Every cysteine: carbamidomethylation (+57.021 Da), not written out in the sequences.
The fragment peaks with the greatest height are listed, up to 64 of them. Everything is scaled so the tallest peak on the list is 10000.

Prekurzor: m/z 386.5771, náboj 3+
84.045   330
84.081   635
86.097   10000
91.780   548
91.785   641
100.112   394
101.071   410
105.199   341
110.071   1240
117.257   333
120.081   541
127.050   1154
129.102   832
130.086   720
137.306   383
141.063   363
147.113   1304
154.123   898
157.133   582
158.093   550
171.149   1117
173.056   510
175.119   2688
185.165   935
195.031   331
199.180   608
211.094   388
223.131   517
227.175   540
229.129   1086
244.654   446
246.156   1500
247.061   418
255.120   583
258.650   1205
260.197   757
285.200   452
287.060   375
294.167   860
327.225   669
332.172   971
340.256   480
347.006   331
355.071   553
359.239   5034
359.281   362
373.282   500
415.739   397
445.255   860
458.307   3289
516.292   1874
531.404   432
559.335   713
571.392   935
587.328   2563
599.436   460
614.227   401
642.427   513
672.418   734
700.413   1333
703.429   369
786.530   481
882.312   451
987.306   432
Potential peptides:
* PPHLAALVLAR, 99%
Chemical formula: C54H92N16O12 | Precursor error: +1.2 ppm | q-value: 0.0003 | Protein's organism: Mus musculus | Neutral mass: 1156.709 Da | Order not fixed by the main ion series: P1-H3
Identified fragments:
175.119 y1
246.156 y2
359.239 y3
458.307 y4
571.392 y5
642.427 y6
332.172 b3
445.255 b4
223.131 b4(2+)
516.292 b5
258.650 b5(2+)
587.328 b6
294.167 b6(2+)
700.413 b7
158.093 y1-NH3
229.129 y2-NH3
559.335 a6
672.418 a7
86.097 L/I immonium
110.071 H immonium

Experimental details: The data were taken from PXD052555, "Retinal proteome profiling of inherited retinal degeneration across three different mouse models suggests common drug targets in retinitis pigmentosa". Organism: Mus musculus. Frozen retinas ground in liquid nitrogen, lysed in SDC buffer, reduced with TCEP, alkylated with chloroacetamide, digested with Lys-C and trypsin, desalted on C18; label-free DDA LC-MS/MS on Q Exactive, MaxQuant/MaxLFQ quantification. Conditions of this sample: material: retina; genotype: wild type; health: healthy; time: postnatal day 38; setting: dark rearing to postnatal day 28, then cyclic light rearing for 9 days; sex: male. The peptides come from proteins digested with trypsin. MS instrument: Q Exactive | fragmentation: HCD.